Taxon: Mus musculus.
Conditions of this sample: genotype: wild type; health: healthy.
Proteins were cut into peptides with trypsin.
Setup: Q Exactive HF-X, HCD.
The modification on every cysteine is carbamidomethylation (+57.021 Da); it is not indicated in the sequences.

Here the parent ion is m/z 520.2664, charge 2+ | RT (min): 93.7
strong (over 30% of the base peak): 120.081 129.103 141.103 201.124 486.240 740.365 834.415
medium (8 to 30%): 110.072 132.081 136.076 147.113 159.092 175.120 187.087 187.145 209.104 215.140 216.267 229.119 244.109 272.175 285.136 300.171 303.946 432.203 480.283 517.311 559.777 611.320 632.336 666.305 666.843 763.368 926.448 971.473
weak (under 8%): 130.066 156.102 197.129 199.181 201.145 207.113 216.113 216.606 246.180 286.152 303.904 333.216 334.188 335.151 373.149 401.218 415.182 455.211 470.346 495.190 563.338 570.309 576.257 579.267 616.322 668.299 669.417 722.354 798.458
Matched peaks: immonium F = 120.081, y1-H2O = 129.103, y1 = 147.113, immonium W = 159.092, y2 = 246.180, a2 = 272.175, b2 = 300.171, y3 = 333.216, a3 = 401.218, y7-NH3(2+) = 455.211, y4 = 480.283, internal EMFS = 495.190, y5 = 611.320, y6-H2O = 722.354, y6 = 740.365, y7 = 926.448
Ranking:
1. LWEMFSVK - 99%
Modified residues: none
Intensity explained: 31%
Cleavages seen: 7 of 7
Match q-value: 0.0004
Source protein: Potassium channel tetramerisation domain containing 12b (Kctd12b, Q8C7J6)
Residues: 47-54
Organism: Mus musculus
Order taken from the database: none